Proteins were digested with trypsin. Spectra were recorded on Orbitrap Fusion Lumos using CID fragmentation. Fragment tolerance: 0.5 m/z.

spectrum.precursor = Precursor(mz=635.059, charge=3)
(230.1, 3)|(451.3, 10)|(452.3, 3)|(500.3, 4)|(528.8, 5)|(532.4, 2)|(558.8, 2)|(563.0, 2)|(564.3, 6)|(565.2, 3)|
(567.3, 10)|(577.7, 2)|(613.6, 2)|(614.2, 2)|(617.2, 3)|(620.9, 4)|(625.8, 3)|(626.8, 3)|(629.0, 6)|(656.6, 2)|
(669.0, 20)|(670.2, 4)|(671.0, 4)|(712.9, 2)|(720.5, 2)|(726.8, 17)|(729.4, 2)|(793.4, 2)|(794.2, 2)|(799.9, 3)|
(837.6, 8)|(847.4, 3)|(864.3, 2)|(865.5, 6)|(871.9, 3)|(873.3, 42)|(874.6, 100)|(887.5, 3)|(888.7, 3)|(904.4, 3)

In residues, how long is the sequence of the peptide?
It has 8 residues.

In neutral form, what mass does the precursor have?
Applying (m/z − 1.00728) × 3 yields 1902.155 Da.

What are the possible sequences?
* [+304.2071]-FDK[+304.2071]GPWLK[+304.2071] | 0.99

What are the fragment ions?
y(1) at 451.3, b(3) 2+ at 500.3, b(4) 2+ at 528.8, y(2) at 564.3, y(2) iso1 at 565.2, b(2) at 567.3, y(6) 2+ at 669.0, b(7) 2+ or y(7) 2+ at 726.8, y(4) at 847.4, y(5)-NH3 at 887.5, y(5) at 904.4

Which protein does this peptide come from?
NADH dehydrogenase [ubiquinone] 1 alpha subcomplex subunit 10, mitochondrial (NDUFA10, O95299), residues 278 to 285.

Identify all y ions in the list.
y1, y2, y4, y5 and y6.